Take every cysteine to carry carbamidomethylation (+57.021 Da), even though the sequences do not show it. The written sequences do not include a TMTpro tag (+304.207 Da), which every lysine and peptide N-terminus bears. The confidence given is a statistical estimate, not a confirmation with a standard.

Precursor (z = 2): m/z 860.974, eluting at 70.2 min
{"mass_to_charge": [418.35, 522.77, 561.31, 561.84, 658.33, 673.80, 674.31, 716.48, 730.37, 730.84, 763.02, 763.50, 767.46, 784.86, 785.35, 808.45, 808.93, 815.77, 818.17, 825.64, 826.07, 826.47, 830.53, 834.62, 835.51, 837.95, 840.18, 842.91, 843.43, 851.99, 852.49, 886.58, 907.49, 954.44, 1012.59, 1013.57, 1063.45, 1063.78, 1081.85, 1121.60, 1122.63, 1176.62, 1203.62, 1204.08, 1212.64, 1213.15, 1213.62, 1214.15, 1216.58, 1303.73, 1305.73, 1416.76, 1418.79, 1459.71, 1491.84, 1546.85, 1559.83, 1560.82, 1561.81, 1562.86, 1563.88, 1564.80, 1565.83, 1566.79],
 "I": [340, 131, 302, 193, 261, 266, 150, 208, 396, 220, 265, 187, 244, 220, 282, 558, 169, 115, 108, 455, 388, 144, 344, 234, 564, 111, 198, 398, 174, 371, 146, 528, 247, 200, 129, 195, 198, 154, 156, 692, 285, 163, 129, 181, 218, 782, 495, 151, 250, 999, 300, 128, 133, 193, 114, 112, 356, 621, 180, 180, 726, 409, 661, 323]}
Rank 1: ISGGTDVELELQR
Est. probability: 50%
Lower-ranked matches: LSGGTDVELELQR - 50%
Assignments for the leading candidate: 418.35 is b1, 658.33 is y5, 835.51 is b6, 851.99 is prec-18^2, 886.58 is y7, 1176.62 is b9, 1216.58 is y11, 1303.73 is y12, 1305.73 is b10, 1418.79 is b11, 1546.85 is b12

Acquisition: Species of origin: Streptomyces formicae. Recorded for this sample: material: whole-cell biomass; medium: SFM agar; time: 5 days growth. Digestion: trypsin. How were the spectra acquired? On Orbitrap Eclipse, using CID. Fragment masses are of low resolution, good to about 0.5 m/z.